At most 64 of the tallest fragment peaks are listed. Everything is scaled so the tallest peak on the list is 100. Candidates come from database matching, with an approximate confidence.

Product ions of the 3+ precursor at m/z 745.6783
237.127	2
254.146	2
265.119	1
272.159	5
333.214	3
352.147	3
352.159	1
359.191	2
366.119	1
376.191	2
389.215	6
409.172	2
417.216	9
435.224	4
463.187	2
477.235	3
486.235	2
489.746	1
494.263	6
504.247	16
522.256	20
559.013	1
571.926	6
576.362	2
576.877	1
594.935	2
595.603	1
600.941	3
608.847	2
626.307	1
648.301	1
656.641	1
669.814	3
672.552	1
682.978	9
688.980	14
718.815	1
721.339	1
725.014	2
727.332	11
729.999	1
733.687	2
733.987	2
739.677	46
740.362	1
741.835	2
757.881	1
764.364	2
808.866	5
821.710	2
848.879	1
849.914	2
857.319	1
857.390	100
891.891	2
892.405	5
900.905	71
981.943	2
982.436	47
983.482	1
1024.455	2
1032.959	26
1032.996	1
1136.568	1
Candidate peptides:
* GLTYSPYN[+0.9840]SDGTC[+57.0215]KDLESVK	98%
Theoretical neutral mass: 2234.0049 Da
Precursor mass error: +3.7 ppm
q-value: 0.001
Precursor neutral mass: 2234.013 Da
What each peak is:
237.127	2 ?
254.146	2 b3-H2O
265.119	1 int TY
272.159	5 b3
333.214	3 y3
352.147	3 ?
352.159	1 ?
359.191	2 ?
366.119	1 ?
376.191	2 ?
389.215	6 ?
409.172	2 ?
417.216	9 b4-H2O
435.224	4 b4
463.187	2 int SPYN[+0.9840]
477.235	3 ?
486.235	2 ?
489.746	1 y8(2+)
494.263	6 a5
504.247	16 b5-H2O
522.256	20 b5
559.013	1 ?
571.926	6 ?
576.362	2 ?
576.877	1 ?
594.935	2 ?
595.603	1 ?
600.941	3 ?
608.847	2 ?
626.307	1 y11(2+)
648.301	1 ?
656.641	1 ?
669.814	3 y12(2+)
672.552	1 ?
682.978	9 ?
688.980	14 y18(3+)
718.815	1 y13-NH3(2+)
721.339	1 ?
725.014	2 ?
727.332	11 y13(2+)
729.999	1 ?
733.687	2 ?
733.987	2 ?
739.677	46 precursor-H2O(3+)
740.362	1 ?
741.835	2 ?
757.881	1 ?
764.364	2 b7-H2O
808.866	5 y14(2+)
821.710	2 ?
848.879	1 y15-NH3(2+)
849.914	2 ?
857.319	1 ?
857.390	100 y15(2+)
891.891	2 y16-H2O(2+)
892.405	5 y16-NH3(2+)
900.905	71 y16(2+)
981.943	2 ?
982.436	47 y17(2+)
983.482	1 ?
1024.455	2 y18-NH3(2+)
1032.959	26 y18(2+)
1032.996	1 ?
1136.568	1 y10

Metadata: The study covers Pichia kudriavzevii and Pichia kluyveri. The sample: material: cells from culture; treatment: mono-culture. Digestion: trypsin. MS used: timsTOF Pro.